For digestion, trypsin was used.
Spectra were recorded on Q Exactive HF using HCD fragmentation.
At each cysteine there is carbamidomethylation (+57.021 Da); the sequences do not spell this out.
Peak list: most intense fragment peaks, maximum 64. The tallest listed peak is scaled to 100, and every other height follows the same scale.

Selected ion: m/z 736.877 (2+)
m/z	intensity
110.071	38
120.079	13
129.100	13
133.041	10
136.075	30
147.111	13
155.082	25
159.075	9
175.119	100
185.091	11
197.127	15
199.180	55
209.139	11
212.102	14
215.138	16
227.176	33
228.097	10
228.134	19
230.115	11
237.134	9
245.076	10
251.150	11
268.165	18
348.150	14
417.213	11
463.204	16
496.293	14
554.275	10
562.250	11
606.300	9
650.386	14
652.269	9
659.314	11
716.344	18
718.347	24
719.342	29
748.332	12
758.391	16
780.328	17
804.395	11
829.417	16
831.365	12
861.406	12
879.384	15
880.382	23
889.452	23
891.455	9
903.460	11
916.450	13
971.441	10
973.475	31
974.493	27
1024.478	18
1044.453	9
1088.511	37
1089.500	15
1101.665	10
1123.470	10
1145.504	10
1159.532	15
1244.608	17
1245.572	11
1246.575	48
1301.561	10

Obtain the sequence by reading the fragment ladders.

Precursor: m/z 736.877; charge: 2+; neutral mass: 1471.739 Da.

y series read C-terminus first; origin at water plus a proton (19.018):
y1 175.119: +156.101 = R
y 496.293: +321.174 = a stretch that the mass alone does not identify
y 758.391: +262.098 = possibly D + F, or M + M
y 829.417: +71.026 = A
y 916.450: +87.033 = S
y 973.475: +57.025 = G
y 1088.511: +115.036 = D
y 1159.532: +71.021 = A
y 1246.575: +87.043 = S
The whole peptide (MH+) lies 226.17 above the last y ion, matching possibly L/I + L/I

What the steps support is <226.17>SADGSA<262.098><321.174>R; they leave the rest open.

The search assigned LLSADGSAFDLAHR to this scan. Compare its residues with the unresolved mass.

226.17 Da is LL, whose residues add up to 226.168.
262.098 Da is FD, whose residues add up to 262.095.
321.174 Da is LAH, whose residues add up to 321.180.
Whole peptide: calculated 1471.742 Da, measured 1471.739.

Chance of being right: 0.99
Annotation: 110.071 (immonium H), 120.079 (immonium F), 175.119 (y1+), 199.180 (a2+), 227.176 (b2+), 496.293 (y4+), 758.391 (y6+), 829.417 (y7+), 916.450 (y8+), 973.475 (y9+), 1088.511 (y10+), 1159.532 (y11+), 1246.575 (y12+)